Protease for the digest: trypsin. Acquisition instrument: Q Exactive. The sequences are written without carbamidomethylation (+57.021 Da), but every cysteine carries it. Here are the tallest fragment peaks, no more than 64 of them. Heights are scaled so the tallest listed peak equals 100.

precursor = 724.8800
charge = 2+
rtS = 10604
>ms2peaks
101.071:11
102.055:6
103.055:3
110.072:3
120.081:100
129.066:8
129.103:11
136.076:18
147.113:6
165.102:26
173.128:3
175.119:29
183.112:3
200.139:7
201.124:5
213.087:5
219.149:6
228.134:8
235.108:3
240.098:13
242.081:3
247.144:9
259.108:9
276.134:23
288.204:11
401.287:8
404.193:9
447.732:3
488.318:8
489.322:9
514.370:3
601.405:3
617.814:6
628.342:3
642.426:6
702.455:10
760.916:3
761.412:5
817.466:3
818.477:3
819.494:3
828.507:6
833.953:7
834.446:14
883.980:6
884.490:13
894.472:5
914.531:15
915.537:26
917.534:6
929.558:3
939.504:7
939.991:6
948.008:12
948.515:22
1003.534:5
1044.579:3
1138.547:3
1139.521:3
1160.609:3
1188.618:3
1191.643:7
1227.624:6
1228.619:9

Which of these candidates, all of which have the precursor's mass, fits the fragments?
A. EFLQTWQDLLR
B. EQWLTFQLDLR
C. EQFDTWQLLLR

EQFDTWQLLLR, labeled C.

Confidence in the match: very strong, 99%
What each peak is:
175.119 y1
288.204 y2
401.287 y3
514.370 y4
642.426 y5
828.507 y6
929.558 y7
1044.579 y8
1191.643 y9
240.098 b2-H2O
102.055 a1
101.071 imm Q
120.081 imm F